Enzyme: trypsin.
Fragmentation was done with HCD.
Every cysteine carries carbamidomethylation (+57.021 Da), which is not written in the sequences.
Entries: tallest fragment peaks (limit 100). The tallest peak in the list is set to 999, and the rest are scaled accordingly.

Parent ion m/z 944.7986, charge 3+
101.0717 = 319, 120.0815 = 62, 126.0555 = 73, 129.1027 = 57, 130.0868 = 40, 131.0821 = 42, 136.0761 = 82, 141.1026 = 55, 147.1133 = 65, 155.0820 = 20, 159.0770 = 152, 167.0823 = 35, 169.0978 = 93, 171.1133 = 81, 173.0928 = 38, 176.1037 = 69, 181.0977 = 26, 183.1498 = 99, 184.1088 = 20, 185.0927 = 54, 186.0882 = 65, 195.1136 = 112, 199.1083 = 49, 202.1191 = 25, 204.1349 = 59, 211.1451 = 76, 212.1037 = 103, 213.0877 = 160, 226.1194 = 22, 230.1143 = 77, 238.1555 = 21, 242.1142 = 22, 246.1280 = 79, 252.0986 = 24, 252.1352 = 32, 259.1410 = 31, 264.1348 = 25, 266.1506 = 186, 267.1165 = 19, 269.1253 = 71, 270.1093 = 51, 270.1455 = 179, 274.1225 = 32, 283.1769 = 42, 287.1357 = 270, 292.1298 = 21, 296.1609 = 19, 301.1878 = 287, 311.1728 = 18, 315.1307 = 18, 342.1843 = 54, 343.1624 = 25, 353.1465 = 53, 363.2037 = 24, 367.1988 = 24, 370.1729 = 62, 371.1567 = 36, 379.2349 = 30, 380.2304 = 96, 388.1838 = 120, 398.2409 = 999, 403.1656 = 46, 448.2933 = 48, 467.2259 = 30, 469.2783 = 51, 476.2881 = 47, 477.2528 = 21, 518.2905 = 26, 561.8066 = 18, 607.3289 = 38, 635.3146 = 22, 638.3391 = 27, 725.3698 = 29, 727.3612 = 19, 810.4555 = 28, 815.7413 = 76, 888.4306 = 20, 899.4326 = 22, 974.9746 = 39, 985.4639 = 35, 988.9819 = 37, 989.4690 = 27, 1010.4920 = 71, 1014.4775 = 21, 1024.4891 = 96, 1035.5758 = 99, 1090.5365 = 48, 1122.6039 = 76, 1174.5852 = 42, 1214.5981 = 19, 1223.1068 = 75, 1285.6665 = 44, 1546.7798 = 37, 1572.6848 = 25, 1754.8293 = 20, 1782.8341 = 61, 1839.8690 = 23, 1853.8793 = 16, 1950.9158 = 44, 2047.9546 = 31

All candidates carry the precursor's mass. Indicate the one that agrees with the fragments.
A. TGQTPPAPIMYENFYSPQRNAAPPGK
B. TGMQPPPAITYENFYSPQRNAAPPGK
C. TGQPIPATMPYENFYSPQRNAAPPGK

Best fit: A
Ion matches (b and y): 19 for A, 13 for B and 14 for C.

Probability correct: 0.99
Ion assignments: y4 (398.2409), immonium Q (101.0717), y3 (301.1878), b3 (287.1357), int(PPA) (266.1506), b2 (159.0770), b4 (388.1838), int(PP) (195.1136), int(QT-H2O) (212.1037), int(PI-CO) (183.1498), y10 (1035.5758), y4-H2O (380.2304), int(PA) (169.0978), immonium Y (136.0761), int(TP-CO) (171.1133), int(QT) (230.1143), int(PI) (211.1451), y11 (1122.6039), y22 2+ (1223.1068), b3-H2O (269.1253), int(GQ) (186.0882), y1 (147.1133), immonium F (120.0815), b4-H2O (370.1729), y2 (204.1349), y1-H2O (129.1027), int(PA-CO) (141.1026), int(SP) (185.0927), int(PIM) (342.1843), y5 (469.2783), b3-NH3 (270.1093), int(TP) (199.1083), y19 2+ (1090.5365), int(PPAPI) (476.2881), y12 (1285.6665), a2 (131.0821), y3-H2O (283.1769), y21 2+ (1174.5852), y1-NH3 (130.0868), int(PPAPIM) (607.3289), y14 (1546.7798), b4-NH3 (371.1567), y17 2+ (985.4639), int(SP-H2O) (167.0823), int(PPG) (252.1352), a3 (259.1410), b5-H2O (467.2259), int(PAPI) (379.2349), y8 (810.4555), int(PQRNAA) (638.3391), int(TP-H2O) (181.0977), y10 2+ (518.2905), int(QT-CO) (202.1191), int(PPAP) (363.2037), int(TPPA) (367.1988), int(PQ) (226.1194), b7-H2O (635.3146), int(PG) (155.0820), int(TPP) (296.1609), y22-NH3 2+ (1214.5981), y11 2+ (561.8066)